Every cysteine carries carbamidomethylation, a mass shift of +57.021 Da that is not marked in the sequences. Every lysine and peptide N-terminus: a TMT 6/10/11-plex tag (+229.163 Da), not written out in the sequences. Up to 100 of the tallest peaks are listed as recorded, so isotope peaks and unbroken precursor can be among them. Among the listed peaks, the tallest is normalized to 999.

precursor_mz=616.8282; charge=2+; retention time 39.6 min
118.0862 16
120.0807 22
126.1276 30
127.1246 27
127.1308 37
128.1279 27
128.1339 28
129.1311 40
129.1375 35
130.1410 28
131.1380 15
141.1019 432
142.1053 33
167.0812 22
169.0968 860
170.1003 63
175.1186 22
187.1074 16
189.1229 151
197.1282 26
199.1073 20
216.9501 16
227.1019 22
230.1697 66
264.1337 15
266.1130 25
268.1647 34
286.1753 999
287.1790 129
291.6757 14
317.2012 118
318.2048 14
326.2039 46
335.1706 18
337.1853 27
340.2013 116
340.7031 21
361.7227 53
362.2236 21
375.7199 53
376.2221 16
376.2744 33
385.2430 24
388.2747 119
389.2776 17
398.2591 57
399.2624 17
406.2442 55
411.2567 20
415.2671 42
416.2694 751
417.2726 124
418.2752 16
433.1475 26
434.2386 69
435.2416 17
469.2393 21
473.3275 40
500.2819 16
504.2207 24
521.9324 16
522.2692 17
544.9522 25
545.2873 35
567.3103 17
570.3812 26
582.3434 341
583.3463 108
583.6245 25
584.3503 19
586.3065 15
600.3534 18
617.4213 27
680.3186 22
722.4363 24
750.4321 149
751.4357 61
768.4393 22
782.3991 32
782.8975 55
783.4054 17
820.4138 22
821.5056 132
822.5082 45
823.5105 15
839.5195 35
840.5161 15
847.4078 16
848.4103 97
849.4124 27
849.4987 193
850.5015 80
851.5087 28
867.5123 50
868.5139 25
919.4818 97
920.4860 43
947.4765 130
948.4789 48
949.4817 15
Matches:
#1 SVPS(ph)PAVPAV, 99%
Calculated mass: 1231.6416 Da; Precursor mass error: +0.2 ppm; Intensity explained: 78%; Cleavages seen: 7 of 9; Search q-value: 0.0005; From protein: Polyadenylate-binding protein 1A (pabpc1a, F1QB54); Residues: 625-634; Taxon: Danio rerio; Precursor neutral mass: 1231.642 Da
Identified fragments:
118.0862 → y1
126.1276 → tag reporter
127.1246 → tag reporter
127.1308 → tag reporter
128.1279 → tag reporter
128.1339 → tag reporter
129.1311 → tag reporter
129.1375 → tag reporter
130.1410 → tag reporter
131.1380 → tag reporter
141.1019 → PA-CO internal
142.1053 → PA-CO internal iso1
169.0968 → PA internal
170.1003 → PA internal iso1
189.1229 → y2
197.1282 → VP internal
230.1697 → tag ion
268.1647 → y3-H2O
286.1753 → y3
287.1790 → y3 iso1
317.2012 → b1
318.2048 → b1 iso1
385.2430 → y4
388.2747 → a2
389.2776 → a2 iso1
398.2591 → b2-H2O
399.2624 → b2-H2O iso1
416.2694 → b2
417.2726 → b2 iso1
418.2752 → b2 iso2
433.1475 → PS(ph)PA internal
582.3434 → b4-H3PO4
583.3463 → b4-H3PO4 iso1
584.3503 → b4-H3PO4 iso2
680.3186 → b4
750.4321 → b6-H3PO4
751.4357 → b6-H3PO4 iso1
820.4138 → a6
848.4103 → b6
849.4124 → b6 iso1
849.4987 → b7-H3PO4
850.5015 → b7-H3PO4 iso1
851.5087 → b7-H3PO4 iso2
919.4818 → a7
920.4860 → a7 iso1
947.4765 → b7
948.4789 → b7 iso1
949.4817 → b7 iso2

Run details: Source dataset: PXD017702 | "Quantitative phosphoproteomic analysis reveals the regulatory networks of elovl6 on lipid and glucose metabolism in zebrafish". Organism(s): Danio rerio. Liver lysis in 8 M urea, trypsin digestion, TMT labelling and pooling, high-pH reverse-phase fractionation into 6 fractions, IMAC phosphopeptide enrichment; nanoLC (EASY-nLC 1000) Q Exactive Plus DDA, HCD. Sample conditions: material: liver; extract: IMAC phosphopeptide enrichment; tmt mix: wild type and elovl6 knockout livers. The digestion used trypsin. Data were collected with HCD fragmentation on Q Exactive Plus.